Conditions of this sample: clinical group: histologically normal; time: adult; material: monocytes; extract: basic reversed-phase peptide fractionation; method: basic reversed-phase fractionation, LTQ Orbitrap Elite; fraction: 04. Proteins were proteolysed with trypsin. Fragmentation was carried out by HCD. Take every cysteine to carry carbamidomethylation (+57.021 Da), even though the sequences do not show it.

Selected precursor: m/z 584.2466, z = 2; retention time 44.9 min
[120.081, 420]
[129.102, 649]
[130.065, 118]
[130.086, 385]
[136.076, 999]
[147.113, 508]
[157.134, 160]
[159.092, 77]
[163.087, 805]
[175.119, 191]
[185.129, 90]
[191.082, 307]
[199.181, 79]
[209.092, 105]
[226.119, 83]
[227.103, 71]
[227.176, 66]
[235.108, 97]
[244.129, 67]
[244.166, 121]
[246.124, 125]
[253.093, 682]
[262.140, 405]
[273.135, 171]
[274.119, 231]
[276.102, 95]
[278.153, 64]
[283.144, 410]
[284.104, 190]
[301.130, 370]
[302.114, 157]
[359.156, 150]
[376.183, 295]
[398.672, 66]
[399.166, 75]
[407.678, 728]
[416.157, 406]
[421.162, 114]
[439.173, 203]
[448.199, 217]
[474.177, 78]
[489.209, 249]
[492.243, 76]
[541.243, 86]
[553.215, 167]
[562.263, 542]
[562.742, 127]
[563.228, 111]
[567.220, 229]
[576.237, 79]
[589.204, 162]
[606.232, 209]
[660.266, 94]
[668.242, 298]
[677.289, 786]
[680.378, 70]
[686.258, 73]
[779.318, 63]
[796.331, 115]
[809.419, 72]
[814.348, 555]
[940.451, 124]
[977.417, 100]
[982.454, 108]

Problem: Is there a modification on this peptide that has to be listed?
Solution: Yes. Reportable: carbamylation on the N-terminus.

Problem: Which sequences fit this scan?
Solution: [+43.0058]-FYHDWNDK
Certainty: secure
Alternatives: nothing close

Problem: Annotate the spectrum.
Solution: 147.113 y1, 262.140 y2, 376.183 y3, 562.263 y4, 677.289 y5, 814.348 y6, 407.678 y6^2, 977.417 y7, 489.209 y7^2, 191.082 b1, 606.232 b4, 129.102 y1-H2O, 130.086 y1-NH3, 244.129 y2-H2O, 359.156 y3-NH3, 660.266 y5-NH3, 796.331 y6-H2O, 398.672 y6-H2O^2, 399.166 y6-NH3^2, 163.087 a1, 253.093 HD internal, 273.135 YH-CO internal, 274.119 DW-CO internal, 301.130 YH internal, 302.114 DW internal, 416.157 YHD internal, 439.173 HDW internal, 553.215 HDWN internal, 120.081 imm F, 136.076 imm Y, 159.092 imm W

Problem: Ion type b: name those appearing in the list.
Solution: b1 and b4.

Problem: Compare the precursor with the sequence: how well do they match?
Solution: Against the calculated m/z of 584.2463, the error is +0.4 ppm.

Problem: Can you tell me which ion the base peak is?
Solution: m/z 136.076 is due to imm Y, that is, the immonium ion of tyrosine.

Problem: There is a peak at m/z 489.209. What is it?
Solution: That's y7^2 at m/z 489.209, in other words the last 7 residues (YHDWNDK), charge 2+.